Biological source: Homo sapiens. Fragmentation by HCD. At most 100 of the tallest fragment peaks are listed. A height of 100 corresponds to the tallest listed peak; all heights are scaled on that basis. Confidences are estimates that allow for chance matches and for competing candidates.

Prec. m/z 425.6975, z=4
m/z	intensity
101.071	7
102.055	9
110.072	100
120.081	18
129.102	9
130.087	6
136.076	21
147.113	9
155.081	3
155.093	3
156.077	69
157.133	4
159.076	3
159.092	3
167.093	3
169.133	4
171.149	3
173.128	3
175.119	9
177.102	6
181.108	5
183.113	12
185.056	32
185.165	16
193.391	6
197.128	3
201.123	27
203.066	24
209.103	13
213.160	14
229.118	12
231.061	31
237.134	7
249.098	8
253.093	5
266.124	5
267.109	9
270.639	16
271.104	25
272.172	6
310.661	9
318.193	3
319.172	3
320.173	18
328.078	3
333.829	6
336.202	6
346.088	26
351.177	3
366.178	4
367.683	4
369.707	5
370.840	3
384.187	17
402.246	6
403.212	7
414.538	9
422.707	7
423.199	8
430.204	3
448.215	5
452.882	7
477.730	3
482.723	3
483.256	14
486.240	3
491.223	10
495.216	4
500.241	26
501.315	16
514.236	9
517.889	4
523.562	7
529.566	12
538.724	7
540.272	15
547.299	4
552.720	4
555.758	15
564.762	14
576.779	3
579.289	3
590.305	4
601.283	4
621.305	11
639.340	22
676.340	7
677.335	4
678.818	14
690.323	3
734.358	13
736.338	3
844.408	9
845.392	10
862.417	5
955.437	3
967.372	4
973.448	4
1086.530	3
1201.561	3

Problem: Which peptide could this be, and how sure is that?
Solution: LDDDLEHQGGHVLDH (very high)

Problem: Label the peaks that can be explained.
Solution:
| m/z | ion |
|---|---|
| 156.077 | y1 |
| 271.104 | y2 |
| 384.187 | y3 |
| 483.256 | y4 |
| 310.661 | y5²⁺ |
| 677.335 | y6 |
| 734.358 | y7 |
| 367.683 | y7²⁺ |
| 862.417 | y8 |
| 500.241 | y9²⁺ |
| 333.829 | y9³⁺ |
| 564.762 | y10²⁺ |
| 621.305 | y11²⁺ |
| 414.538 | y11³⁺ |
| 678.818 | y12²⁺ |
| 452.882 | y12³⁺ |
| 736.338 | y13²⁺ |
| 491.223 | y13³⁺ |
| 529.566 | y14³⁺ |
| 229.118 | b2 |
| 253.093 | y2-H2O |
| 366.178 | y3-H2O |
| 844.408 | y8-H2O |
| 845.392 | y8-NH3 |
| 422.707 | y8-H2O²⁺ |
| 423.199 | y8-NH3²⁺ |
| 555.758 | y10-H2O²⁺ |
| 201.123 | a2 |
| 185.165 | internal VL-CO |
| 203.066 | internal DD-CO |
| 213.160 | internal VL |
| 231.061 | internal DD |
| 237.134 | internal HV |
| 249.098 | internal EH-H2O |
| 266.124 | internal HQ |
| 267.109 | internal EH |
| 346.088 | internal DDD |
| 351.177 | internal GGHV |
| 495.216 | internal DLEH |
| 101.071 | Q immonium |
| 102.055 | E immonium |
| 110.072 | H immonium |

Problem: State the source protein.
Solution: Kininogen-1 (KNG1, P01042), residues 479 to 493.

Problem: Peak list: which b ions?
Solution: b2.